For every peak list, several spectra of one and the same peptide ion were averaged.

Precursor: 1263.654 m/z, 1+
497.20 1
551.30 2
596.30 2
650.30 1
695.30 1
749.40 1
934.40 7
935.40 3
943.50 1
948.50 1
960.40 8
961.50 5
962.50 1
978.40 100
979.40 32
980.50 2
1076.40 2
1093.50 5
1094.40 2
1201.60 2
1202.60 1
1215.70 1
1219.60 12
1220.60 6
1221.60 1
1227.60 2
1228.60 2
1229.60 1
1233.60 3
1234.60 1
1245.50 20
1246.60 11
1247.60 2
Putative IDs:
1. VADGATVVSTSTR	0.90
Chemical formula: C51H90N16O21
Explained intensity: 69%
Cleavages seen: 2 of 12
Protein: Aconitate hydratase B (acnB, P36683)
Position in protein: 779-791
Residues whose order the peaks leave open: V1-A2, G4-R13
Matched peaks: {"978.40": "y10", "1093.50": "y11", "960.40": "a11 or y10-H2O", "1245.50": "precursor-H2O", "979.40": "y10 iso1", "1094.40": "y11 iso1"}

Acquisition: Sample species: Escherichia coli. Fragmentation by CID. The fragment scans are low resolution (about ±0.5 m/z).